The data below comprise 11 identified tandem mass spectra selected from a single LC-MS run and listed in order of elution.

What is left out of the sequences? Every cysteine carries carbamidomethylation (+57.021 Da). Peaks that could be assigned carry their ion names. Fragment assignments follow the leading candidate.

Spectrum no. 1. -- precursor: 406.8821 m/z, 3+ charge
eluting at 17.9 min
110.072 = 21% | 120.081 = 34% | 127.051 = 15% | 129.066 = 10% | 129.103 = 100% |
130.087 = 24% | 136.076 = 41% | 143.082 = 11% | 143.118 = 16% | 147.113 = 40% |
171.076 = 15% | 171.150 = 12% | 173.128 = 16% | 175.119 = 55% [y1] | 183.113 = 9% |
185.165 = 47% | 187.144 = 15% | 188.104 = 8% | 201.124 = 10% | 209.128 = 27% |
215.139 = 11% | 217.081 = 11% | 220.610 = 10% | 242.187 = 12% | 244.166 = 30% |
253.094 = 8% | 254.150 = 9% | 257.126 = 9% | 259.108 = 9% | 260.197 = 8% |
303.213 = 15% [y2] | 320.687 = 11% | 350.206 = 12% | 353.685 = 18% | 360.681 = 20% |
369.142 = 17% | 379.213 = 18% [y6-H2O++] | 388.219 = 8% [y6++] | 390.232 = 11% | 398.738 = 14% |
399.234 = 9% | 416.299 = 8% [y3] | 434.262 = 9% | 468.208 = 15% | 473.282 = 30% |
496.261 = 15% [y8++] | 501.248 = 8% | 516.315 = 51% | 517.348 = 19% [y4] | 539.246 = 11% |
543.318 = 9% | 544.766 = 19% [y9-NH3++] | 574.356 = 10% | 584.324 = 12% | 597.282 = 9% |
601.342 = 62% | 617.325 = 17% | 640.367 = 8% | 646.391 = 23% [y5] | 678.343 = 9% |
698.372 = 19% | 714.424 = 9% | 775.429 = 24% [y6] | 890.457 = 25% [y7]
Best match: INTDEETIKR
Conf.: 99%
Chemical formula: C50H87N15O20 | Error: -0.6 ppm | Protein's organism: Tenebrio molitor | Stretches of unproven order: I1-N2

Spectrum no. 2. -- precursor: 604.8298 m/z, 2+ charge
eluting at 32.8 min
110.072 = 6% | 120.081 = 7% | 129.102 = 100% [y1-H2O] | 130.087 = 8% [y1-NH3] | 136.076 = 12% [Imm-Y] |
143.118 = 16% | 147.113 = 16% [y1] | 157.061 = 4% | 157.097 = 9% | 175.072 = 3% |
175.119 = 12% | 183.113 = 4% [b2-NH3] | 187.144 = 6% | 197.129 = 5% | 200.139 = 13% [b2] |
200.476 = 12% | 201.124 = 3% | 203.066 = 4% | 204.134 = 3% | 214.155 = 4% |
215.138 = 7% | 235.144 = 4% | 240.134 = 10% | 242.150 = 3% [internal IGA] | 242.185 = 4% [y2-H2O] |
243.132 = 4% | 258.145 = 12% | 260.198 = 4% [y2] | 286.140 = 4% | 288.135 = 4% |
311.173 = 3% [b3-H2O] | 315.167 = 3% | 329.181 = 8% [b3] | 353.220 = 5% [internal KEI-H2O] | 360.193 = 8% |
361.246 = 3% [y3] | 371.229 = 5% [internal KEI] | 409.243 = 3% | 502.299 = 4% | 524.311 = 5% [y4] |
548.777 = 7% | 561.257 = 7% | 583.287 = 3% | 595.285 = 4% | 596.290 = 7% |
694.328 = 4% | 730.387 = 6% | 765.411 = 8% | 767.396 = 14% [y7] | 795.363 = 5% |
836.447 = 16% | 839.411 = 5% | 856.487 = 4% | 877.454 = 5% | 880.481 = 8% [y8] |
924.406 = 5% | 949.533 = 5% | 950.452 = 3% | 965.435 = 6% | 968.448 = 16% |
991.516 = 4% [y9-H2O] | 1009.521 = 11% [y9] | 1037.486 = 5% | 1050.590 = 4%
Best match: AKEIGADYTLK
Conf.: 99%
Chemical formula: C54H89N13O18 | Error: +0.2 ppm | Protein's organism: Tenebrio molitor | Stretches of unproven order: A1-K2, G5-D7

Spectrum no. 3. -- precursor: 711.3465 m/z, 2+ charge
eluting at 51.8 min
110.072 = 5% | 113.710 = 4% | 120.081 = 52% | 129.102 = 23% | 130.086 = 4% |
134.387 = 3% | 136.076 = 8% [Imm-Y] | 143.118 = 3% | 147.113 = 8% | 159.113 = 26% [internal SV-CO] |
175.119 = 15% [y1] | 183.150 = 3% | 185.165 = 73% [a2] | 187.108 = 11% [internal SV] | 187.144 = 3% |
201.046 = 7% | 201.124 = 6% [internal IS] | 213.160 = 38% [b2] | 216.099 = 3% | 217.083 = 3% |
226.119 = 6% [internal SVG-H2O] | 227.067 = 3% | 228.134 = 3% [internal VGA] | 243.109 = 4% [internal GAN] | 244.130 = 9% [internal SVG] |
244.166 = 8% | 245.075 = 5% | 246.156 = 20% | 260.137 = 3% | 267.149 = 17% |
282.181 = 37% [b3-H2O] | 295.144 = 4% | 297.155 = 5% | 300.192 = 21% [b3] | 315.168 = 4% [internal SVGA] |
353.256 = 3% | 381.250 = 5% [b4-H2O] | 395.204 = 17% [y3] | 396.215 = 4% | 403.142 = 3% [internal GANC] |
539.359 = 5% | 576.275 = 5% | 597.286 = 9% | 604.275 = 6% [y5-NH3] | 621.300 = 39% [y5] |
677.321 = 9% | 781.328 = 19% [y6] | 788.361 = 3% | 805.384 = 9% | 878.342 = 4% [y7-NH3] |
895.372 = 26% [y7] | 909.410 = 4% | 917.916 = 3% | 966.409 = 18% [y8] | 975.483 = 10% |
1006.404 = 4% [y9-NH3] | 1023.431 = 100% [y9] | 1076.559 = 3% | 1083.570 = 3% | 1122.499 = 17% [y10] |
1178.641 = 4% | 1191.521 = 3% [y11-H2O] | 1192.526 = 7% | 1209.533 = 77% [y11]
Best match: VISVGANCPEGYR
Conf.: 99%
Chemical formula: C60H96N18O20S | Error: +1.1 ppm | Protein's organism: Tenebrio molitor | Stretches of unproven order: V1-I2, P9-E10, G11-Y12

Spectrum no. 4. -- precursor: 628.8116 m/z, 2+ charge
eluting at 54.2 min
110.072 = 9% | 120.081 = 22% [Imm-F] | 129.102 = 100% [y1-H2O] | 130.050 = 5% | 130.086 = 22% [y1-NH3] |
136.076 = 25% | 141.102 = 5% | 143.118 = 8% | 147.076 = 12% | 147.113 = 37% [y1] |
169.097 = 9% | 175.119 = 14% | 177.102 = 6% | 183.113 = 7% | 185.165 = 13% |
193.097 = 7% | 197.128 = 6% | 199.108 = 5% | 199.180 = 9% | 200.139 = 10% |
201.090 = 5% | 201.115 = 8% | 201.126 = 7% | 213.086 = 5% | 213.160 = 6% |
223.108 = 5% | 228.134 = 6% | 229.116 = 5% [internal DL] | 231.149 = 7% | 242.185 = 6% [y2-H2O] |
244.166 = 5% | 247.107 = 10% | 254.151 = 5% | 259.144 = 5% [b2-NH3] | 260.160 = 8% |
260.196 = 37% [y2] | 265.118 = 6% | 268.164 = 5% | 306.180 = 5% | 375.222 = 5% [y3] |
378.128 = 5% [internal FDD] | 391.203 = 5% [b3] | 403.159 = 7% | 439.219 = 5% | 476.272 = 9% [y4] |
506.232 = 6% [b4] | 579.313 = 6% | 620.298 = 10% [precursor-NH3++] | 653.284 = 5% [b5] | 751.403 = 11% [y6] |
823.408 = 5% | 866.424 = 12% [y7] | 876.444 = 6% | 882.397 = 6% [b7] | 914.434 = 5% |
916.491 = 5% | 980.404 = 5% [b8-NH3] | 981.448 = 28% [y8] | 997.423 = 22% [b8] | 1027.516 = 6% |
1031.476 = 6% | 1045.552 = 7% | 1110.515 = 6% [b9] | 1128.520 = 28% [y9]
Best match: KFDDFQTDLK
Conf.: 99%
Chemical formula: C57H85N13O19 | Error: +0.1 ppm | Protein's organism: Tenebrio molitor | Stretches of unproven order: none

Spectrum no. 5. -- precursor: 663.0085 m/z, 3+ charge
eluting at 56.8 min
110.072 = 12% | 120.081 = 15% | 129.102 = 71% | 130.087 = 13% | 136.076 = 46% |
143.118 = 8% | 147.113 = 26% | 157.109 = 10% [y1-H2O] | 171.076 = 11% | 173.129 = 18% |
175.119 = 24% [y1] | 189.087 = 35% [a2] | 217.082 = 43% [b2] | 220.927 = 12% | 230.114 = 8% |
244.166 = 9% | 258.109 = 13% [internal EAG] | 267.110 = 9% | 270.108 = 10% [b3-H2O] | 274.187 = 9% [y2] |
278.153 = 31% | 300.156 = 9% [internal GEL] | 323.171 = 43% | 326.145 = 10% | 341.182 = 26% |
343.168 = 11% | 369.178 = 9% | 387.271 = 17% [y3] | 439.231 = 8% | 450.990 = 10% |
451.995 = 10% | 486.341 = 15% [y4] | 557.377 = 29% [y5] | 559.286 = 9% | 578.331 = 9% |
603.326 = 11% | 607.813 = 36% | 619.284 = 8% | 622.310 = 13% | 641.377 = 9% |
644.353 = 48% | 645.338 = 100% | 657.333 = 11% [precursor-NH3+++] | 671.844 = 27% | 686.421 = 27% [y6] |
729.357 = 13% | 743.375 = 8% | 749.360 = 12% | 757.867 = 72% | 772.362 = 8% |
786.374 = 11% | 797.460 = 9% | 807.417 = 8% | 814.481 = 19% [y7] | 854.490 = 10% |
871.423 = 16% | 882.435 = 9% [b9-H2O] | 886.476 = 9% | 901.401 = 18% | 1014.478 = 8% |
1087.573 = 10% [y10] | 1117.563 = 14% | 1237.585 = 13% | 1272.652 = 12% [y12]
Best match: SEAGELKNAGSEQEAVIVR
Conf.: 99%
Chemical formula: C82H139N25O32 | Error: +0.9 ppm | Protein's organism: Tenebrio molitor | Stretches of unproven order: S1-E2, A3-K7, N8-A9, G10-E12

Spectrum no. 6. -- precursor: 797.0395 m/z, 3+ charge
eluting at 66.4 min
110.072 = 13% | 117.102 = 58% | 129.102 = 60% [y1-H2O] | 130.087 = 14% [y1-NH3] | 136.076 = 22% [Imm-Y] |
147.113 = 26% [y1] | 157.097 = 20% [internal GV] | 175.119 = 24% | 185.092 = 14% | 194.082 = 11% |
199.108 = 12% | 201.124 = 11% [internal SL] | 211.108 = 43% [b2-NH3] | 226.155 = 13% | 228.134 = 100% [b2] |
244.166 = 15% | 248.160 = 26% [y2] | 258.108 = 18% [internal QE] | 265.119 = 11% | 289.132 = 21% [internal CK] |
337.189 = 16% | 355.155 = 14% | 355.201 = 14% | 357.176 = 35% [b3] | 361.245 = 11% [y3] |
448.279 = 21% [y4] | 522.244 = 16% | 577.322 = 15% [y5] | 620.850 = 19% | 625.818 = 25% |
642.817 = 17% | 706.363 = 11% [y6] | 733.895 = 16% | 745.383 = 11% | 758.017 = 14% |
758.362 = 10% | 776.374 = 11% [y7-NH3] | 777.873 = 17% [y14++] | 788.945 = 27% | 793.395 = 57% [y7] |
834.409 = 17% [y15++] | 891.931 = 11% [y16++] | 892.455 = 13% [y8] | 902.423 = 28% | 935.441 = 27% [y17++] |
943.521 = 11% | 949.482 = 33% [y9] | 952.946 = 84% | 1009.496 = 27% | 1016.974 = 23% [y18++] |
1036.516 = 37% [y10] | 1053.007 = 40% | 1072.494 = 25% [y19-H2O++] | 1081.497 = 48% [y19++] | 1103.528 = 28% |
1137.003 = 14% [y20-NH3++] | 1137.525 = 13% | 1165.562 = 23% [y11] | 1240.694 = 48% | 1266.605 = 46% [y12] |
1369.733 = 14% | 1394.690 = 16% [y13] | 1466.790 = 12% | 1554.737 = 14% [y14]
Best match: VQEYSDICKTESGVSEESLTK
Conf.: 99%
Chemical formula: C99H161N25O41S | Error: -1.5 ppm | Protein's organism: Tenebrio molitor | Stretches of unproven order: V1-Q2
Probable co-eluting peptide: KPEPTVNEGELLIR (2+), giving 175.119 -> y1; 226.155 -> b2; 943.521 -> y8; 1240.694 -> y11; 1369.733 -> y12; 1466.790 -> y13

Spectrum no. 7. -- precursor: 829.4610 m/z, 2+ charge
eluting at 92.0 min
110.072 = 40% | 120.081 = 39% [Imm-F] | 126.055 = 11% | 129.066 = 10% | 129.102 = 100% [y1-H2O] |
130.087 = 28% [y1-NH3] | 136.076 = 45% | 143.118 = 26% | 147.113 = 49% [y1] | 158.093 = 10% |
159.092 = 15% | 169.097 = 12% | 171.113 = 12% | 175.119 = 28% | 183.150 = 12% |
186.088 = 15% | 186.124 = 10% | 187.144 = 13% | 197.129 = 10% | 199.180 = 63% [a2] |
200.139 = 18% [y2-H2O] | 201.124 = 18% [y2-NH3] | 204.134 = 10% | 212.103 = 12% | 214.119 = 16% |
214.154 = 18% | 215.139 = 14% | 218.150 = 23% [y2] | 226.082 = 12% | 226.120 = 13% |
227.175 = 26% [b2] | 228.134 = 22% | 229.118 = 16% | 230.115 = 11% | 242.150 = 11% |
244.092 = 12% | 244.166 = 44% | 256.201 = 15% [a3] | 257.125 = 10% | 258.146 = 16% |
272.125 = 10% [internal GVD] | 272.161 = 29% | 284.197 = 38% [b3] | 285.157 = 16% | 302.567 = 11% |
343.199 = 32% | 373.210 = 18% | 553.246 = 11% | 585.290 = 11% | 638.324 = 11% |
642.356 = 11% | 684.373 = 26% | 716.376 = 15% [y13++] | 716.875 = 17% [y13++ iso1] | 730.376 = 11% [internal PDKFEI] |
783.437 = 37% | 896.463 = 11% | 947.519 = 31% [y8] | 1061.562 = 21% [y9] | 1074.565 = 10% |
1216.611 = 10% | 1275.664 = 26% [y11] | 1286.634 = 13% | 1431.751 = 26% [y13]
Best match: IIGVDVNPDKFEIAK
Conf.: 99%
Chemical formula: C76H124N18O23 | Error: -0.7 ppm | Protein's organism: Tenebrio molitor | Stretches of unproven order: D5-V6, P8-I13

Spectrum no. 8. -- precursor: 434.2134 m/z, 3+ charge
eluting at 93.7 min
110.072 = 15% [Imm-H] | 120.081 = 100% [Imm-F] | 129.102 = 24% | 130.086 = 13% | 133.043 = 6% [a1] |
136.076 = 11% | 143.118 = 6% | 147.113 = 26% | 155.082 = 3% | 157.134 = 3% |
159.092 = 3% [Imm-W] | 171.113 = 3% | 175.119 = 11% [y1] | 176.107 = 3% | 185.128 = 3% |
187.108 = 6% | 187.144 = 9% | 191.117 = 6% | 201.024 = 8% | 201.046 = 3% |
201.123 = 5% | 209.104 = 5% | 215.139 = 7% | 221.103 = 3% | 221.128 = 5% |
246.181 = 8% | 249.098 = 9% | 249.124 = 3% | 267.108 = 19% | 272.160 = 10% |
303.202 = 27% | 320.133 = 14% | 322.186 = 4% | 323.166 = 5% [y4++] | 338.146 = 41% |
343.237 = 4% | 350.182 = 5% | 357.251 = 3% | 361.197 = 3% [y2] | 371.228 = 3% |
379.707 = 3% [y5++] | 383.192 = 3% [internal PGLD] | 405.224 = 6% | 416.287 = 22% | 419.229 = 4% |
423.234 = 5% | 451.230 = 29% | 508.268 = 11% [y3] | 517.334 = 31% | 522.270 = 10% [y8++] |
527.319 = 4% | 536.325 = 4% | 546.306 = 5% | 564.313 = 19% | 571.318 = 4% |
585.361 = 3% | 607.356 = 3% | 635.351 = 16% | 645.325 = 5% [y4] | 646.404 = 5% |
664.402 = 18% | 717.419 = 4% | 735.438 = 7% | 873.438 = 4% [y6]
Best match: CPGLDLHFWR
Conf.: 99%
Chemical formula: C60H85N17O14S | Error: +0.1 ppm | Protein's organism: Tenebrio molitor | Stretches of unproven order: C1-P2, G3-L4
Probable co-eluting peptide: EHALLAFTLGVK (3+), giving 147.113 -> y1; 246.181 -> y2; 267.108 -> b2; 303.202 -> y3; 338.146 -> b3; 416.287 -> y4; 451.230 -> b4; 517.334 -> y5; 564.313 -> b5; 635.351 -> b6; 664.402 -> y6; 735.438 -> y7

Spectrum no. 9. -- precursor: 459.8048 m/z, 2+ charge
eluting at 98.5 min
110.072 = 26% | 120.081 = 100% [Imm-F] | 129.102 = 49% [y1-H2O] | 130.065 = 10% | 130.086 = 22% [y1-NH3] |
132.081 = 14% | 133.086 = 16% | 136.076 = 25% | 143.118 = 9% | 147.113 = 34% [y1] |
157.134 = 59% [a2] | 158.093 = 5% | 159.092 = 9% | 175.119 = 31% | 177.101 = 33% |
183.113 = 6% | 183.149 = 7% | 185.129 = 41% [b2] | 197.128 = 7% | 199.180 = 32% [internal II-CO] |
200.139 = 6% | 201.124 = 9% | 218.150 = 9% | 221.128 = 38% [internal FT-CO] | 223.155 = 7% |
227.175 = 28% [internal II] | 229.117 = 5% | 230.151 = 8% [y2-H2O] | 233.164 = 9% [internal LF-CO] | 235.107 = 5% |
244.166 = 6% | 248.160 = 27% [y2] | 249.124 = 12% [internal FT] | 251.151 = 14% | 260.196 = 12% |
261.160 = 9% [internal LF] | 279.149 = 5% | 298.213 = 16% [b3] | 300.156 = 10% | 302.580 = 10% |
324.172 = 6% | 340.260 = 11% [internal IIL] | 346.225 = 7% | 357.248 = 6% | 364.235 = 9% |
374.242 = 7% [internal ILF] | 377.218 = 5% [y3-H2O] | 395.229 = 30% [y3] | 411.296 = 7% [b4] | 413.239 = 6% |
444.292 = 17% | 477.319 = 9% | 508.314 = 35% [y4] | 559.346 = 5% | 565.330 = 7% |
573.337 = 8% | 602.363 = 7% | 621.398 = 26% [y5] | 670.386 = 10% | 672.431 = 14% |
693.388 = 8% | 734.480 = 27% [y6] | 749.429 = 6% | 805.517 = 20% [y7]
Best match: LAIILFTK
Conf.: 99%
Chemical formula: C46H79N9O10 | Error: +0.1 ppm | Stretches of unproven order: none

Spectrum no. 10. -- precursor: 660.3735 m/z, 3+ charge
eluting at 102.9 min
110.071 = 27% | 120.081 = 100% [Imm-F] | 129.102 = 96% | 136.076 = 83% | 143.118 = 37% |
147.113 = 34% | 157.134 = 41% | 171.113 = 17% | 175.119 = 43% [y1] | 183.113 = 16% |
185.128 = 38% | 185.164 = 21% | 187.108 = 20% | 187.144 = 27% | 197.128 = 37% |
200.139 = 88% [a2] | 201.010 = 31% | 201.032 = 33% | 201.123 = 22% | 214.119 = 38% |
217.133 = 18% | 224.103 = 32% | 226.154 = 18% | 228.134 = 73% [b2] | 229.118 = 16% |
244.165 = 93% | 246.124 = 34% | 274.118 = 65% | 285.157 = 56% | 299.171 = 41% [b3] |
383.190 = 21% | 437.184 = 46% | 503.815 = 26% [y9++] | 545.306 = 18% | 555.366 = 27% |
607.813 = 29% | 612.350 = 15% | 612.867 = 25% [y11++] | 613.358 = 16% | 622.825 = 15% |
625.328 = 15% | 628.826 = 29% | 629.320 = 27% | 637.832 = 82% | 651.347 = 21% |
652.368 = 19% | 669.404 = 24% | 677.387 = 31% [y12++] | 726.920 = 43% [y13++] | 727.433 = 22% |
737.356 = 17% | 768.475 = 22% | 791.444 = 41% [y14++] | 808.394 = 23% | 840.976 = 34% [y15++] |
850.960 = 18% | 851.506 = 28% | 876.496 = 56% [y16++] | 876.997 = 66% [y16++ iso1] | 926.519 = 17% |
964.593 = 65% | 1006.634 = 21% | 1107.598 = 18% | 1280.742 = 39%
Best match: NIAVEVEFAPVVSVPRPR
Conf.: 90%
Chemical formula: C90H147N25O25 | Error: -0.7 ppm | Protein's organism: Tenebrio molitor | Stretches of unproven order: N1-I2, F8-A9, P10-P17

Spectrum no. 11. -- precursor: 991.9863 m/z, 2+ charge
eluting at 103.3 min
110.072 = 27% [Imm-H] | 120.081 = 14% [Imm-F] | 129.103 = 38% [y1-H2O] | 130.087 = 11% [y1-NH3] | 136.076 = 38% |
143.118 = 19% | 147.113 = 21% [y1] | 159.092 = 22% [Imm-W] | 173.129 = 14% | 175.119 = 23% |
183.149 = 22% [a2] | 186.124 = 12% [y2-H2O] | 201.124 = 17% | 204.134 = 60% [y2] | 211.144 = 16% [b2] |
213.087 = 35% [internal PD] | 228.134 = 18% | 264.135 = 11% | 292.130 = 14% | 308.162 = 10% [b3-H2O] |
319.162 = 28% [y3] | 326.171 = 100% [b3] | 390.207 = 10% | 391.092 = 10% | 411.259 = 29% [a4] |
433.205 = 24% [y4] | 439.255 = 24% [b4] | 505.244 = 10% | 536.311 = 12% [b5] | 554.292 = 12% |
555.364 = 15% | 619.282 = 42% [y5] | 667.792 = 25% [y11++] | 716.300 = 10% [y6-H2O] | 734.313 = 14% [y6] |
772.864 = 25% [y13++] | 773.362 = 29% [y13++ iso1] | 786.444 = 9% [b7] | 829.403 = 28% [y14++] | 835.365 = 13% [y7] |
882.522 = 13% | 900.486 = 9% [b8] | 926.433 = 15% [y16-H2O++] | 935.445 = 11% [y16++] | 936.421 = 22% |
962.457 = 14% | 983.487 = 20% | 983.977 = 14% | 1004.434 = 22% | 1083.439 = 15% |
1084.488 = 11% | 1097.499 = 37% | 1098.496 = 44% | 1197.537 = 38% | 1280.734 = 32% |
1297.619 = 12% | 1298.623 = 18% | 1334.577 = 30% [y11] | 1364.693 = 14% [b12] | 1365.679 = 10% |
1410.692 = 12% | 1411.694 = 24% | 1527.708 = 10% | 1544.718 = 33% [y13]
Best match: LPDLPIHNFTTDWNDGK
Conf.: 99%
Chemical formula: C90H131N23O28 | Error: +2.3 ppm | Protein's organism: Tenebrio molitor | Stretches of unproven order: F9-T10

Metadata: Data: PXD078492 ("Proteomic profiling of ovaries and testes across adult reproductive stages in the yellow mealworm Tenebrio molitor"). Derived from Tenebrio molitor. Conditions of this sample: material: ovary; time: 1 days post-eclosion. Enzymatic digestion was performed using trypsin. Peptides were fragmented with HCD and the spectra were recorded on Q Exactive HF.